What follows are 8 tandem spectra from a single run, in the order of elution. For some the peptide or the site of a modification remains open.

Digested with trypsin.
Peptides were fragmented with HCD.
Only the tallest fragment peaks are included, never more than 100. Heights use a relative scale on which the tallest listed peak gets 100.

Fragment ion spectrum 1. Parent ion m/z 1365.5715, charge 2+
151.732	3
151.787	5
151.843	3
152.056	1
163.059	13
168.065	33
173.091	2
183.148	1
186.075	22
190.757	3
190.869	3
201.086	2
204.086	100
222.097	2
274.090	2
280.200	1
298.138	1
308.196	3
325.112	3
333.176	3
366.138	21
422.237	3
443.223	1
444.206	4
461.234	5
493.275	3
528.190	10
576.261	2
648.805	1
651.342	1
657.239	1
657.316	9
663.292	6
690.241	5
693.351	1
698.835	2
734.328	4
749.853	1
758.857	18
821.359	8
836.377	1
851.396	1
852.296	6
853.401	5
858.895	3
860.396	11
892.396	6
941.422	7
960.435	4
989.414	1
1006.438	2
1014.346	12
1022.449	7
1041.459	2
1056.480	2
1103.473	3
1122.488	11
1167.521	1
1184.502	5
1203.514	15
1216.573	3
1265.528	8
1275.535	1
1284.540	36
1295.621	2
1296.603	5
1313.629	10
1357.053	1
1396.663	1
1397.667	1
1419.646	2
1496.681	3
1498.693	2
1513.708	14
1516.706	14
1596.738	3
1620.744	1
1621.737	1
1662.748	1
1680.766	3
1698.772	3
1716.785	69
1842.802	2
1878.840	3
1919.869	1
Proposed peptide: AEPPLN[Glycan:HexNAc2Hex5]ASASDQGEK (90%)
Monoisotopic mass: 2729.1285 Da
Matched intensity: 64%
Fragment annotation:
168.07	HexNAc-2H2O
173.09	a2
186.08	HexNAc-H2O
201.09	b2
204.09	HexNAc
298.14	b3
308.20	internal PPL
333.18	y3
366.14	HexHexNAc
422.24	internal PPLN
443.22	y4-H2O
444.21	y4-NH3
461.23	y4
493.28	internal PPLNA
528.19	Hex2HexNAc
576.26	y5
648.81	y13-NH3²⁺
657.32	y13²⁺
663.29	y6
693.35	b7
734.33	y7
821.36	y8
858.90	Y1²⁺
892.40	y9
960.44	Y2²⁺
989.41	y10-NH3
1006.44	y10
1041.46	Y3²⁺
1122.49	Y4²⁺
1203.51	Y5²⁺
1216.57	y12
1295.62	y13-H2O
1296.60	y13-NH3
1313.63	y13
1513.71	Y0
1716.79	Y1
1919.87	Y2

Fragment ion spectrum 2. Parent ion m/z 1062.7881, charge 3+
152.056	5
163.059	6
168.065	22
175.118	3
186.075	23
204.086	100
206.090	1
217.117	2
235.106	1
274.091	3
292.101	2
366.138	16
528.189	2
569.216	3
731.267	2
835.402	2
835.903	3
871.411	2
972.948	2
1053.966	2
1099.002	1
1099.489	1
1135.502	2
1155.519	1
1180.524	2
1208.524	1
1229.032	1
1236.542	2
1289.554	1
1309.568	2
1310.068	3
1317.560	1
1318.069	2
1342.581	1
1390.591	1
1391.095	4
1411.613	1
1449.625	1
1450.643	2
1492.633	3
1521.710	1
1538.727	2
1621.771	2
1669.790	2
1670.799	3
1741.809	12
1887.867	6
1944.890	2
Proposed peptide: unidentified

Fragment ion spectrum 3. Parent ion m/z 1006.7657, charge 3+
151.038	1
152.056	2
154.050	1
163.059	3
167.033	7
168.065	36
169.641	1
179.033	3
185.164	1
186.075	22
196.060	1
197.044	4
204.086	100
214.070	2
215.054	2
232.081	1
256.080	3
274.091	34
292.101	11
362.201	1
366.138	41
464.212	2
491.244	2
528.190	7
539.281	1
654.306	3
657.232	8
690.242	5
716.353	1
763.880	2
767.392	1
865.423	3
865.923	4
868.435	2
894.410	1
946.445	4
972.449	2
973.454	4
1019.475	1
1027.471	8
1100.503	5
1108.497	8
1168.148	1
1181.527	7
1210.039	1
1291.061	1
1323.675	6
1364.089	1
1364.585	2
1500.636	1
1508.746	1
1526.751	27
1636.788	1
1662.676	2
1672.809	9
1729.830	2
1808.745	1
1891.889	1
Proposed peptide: IVN[Glycan:HexNAc3Hex4Fuc1NeuAc1]ETLYENTK (90%)
Monoisotopic mass: 3017.2745 Da
Matched intensity: 82%
Fragment annotation:
168.07	HexNAc-2H2O
185.16	a2
186.08	HexNAc-H2O
204.09	HexNAc
274.09	NeuAc-H2O
292.10	NeuAc
362.20	y3
366.14	HexHexNAc
491.24	y4
528.19	Hex2HexNAc
539.28	b5-H2O
654.31	y5
657.23	HexHexNAcNeuAc
763.88	Y1²⁺
767.39	y6
865.42	Y2²⁺
865.92	Y2²⁺ isotope
868.44	y7
946.45	Y3²⁺
1027.47	Y4²⁺
1108.50	Y5²⁺
1323.68	Y0
1526.75	Y1
1672.81	Y1+Fuc
1729.83	Y2
1891.89	Y3

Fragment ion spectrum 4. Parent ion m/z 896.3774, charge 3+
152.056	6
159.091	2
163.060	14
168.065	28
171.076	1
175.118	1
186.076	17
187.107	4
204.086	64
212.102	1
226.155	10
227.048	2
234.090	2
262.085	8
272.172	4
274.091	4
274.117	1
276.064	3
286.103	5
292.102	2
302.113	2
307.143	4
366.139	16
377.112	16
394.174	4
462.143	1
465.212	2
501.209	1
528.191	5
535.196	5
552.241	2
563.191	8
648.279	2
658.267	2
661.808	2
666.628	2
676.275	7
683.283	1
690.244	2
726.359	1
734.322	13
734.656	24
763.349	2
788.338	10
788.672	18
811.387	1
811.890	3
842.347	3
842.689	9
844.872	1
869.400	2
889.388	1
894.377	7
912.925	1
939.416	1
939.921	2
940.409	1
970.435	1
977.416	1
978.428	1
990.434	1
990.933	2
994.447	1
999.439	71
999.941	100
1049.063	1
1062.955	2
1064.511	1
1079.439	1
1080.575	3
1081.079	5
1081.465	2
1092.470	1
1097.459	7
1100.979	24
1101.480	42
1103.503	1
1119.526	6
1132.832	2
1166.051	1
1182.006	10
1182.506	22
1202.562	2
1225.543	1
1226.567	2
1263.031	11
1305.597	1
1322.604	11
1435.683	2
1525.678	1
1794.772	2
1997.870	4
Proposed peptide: TC[Carbamidomethyl]DWLPKPNMSASC[Carbamidomethyl]K with an N-glycan of about 892 Da, composition not settled (90%)
Fragment annotation:
159.09	W immonium
168.07	HexNAc-2H2O
186.08	HexNAc-H2O
204.09	HexNAc
212.10	internal PN
226.16	internal PK
234.09	a2
262.09	b2
274.12	internal DW-CO
276.06	internal C[Carbamidomethyl]D
302.11	internal DW
307.14	y2
366.14	HexHexNAc
377.11	b3
394.17	y3
462.14	internal C[Carbamidomethyl]DW
465.21	y4
501.21	internal PNMSA
528.19	Hex2HexNAc
535.20	a4
552.24	y5
563.19	b4
648.28	a5
658.27	b5-H2O
666.63	Y1³⁺
676.28	b5
683.28	y6
734.32	Y2³⁺
734.66	Y2³⁺ isotope
788.34	Y3³⁺
788.67	Y3³⁺ isotope
894.38	y8
999.44	Y1²⁺
999.94	Y1²⁺ isotope
1100.98	Y2²⁺
1101.48	Y2²⁺ isotope
1119.53	y10
1182.01	Y3²⁺
1182.51	Y3²⁺ isotope
1225.54	b10-H2O
1263.03	Y4²⁺
1997.87	Y1

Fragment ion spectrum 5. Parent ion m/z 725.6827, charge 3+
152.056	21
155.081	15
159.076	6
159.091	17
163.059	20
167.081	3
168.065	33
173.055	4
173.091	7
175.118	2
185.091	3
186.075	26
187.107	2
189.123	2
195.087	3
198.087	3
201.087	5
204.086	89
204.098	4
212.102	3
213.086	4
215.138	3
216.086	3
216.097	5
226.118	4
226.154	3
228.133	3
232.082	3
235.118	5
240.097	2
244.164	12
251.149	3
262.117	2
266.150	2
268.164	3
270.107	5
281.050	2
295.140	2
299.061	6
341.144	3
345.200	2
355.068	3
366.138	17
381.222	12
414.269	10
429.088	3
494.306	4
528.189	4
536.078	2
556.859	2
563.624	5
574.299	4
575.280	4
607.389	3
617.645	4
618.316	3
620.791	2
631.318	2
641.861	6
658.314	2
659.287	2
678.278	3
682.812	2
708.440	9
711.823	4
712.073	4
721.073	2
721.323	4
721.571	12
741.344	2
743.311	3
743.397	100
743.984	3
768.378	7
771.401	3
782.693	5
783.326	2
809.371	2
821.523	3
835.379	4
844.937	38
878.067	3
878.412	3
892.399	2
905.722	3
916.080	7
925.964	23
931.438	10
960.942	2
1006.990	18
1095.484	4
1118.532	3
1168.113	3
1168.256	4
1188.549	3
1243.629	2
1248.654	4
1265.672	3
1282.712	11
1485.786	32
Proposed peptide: AEFN[Glycan:HexNAc2Hex3]ITLIHPK (90%)
Monoisotopic mass: 2174.0253 Da
Matched intensity: 61%
Fragment annotation:
168.07	HexNAc-2H2O
173.09	a2
186.08	HexNAc-H2O
201.09	b2
204.09	HexNAc
215.14	internal IT
226.15	y2-H2O
228.13	internal NI
235.12	internal HP
244.16	y2
251.15	internal IH
262.12	internal FN
366.14	HexHexNAc
381.22	y3
494.31	y4
528.19	Hex2HexNAc
563.62	Y2³⁺
575.28	b5
607.39	y5
617.65	Y3³⁺
641.86	Y0²⁺
658.31	b6-H2O
708.44	y6
743.40	Y1²⁺
771.40	b7-H2O
821.52	y7
844.94	Y2²⁺
925.96	Y3²⁺
1006.99	Y4²⁺
1282.71	Y0
1485.79	Y1

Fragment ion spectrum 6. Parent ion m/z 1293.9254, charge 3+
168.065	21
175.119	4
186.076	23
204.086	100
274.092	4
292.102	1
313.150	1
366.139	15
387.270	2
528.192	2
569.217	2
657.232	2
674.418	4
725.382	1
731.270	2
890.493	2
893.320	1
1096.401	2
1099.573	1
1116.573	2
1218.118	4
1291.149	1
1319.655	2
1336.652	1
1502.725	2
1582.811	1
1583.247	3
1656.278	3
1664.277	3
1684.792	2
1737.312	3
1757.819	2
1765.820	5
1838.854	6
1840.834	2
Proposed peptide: LDAPTNLQFVNETDSTVLVR with an N-glycan of about 1648 Da, composition not settled (90%)
Fragment annotation:
168.07	HexNAc-2H2O
175.12	y1
186.08	HexNAc-H2O
204.09	HexNAc
313.15	internal PTN
366.14	HexHexNAc
387.27	y3
528.19	Hex2HexNAc
674.42	y6
725.38	b7
890.49	y8
1099.57	b10
1218.12	Y1²⁺
1291.15	Y1+Fuc²⁺
1319.66	Y2²⁺

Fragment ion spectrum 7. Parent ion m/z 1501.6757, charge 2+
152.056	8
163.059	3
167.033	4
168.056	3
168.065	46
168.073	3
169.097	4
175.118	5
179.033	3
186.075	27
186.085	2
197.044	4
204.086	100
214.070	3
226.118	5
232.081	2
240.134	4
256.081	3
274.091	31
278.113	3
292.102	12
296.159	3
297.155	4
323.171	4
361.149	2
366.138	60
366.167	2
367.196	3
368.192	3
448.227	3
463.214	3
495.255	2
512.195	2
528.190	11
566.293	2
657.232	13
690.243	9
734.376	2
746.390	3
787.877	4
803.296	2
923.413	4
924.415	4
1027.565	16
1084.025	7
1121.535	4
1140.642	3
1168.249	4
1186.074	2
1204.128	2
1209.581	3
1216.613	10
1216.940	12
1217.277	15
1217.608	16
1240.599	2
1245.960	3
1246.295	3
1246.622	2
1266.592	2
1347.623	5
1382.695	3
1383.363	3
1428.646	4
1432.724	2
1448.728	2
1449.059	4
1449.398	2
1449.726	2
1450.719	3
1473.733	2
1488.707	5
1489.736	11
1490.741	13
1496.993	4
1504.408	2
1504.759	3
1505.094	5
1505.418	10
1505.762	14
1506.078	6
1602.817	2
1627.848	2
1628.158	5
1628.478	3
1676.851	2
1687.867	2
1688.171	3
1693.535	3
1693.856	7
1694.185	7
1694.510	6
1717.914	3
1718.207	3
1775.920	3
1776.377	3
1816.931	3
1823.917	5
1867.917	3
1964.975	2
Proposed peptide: DFVNC[Carbamidomethyl]STLPALNLASWR plus an N-glycan near 1038 Da; its composition is open (90%)
Fragment annotation:
168.07	HexNAc-2H2O
169.10	internal PA
175.12	y1
186.08	HexNAc-H2O
204.09	HexNAc
366.14	HexHexNAc
448.23	y3
512.20	HexHexNAcFuc
528.19	Hex2HexNAc
746.39	y6
1027.57	y9
1084.03	Y1²⁺
1140.64	y10
1266.59	Y3²⁺
1347.62	Y4²⁺
1428.65	Y5²⁺
1602.82	y14

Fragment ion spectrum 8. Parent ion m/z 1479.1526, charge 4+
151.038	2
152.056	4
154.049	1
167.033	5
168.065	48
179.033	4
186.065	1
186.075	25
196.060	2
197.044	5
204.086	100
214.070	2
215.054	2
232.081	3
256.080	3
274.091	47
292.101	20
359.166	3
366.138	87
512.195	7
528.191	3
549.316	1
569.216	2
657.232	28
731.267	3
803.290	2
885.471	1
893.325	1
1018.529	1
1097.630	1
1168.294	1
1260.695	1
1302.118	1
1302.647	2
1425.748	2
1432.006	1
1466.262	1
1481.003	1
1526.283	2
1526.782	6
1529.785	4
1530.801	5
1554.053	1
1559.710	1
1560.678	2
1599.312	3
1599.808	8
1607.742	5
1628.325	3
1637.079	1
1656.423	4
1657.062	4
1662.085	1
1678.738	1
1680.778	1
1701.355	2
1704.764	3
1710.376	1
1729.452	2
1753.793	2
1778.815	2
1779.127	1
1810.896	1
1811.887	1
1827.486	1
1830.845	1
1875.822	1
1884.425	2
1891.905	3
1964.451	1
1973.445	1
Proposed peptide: RSDSVILNVLYGPDAPTISPLNTSYR with an N-glycan of about 3065 Da, composition not settled (90%)
Fragment annotation:
168.07	HexNAc-2H2O
186.08	HexNAc-H2O
204.09	HexNAc
274.09	NeuAc-H2O
292.10	NeuAc
359.17	b3
366.14	HexHexNAc
512.20	HexHexNAcFuc
528.19	Hex2HexNAc
549.32	b10²⁺
657.23	HexHexNAcNeuAc
885.47	b8
1097.63	b10
1260.70	b11
1302.65	y12-NH3
1526.28	Y1²⁺
1526.78	Y1²⁺ isotope
1529.79	b14
1530.80	b14 isotope
1599.31	Y1+Fuc²⁺
1599.81	Y1+Fuc²⁺ isotope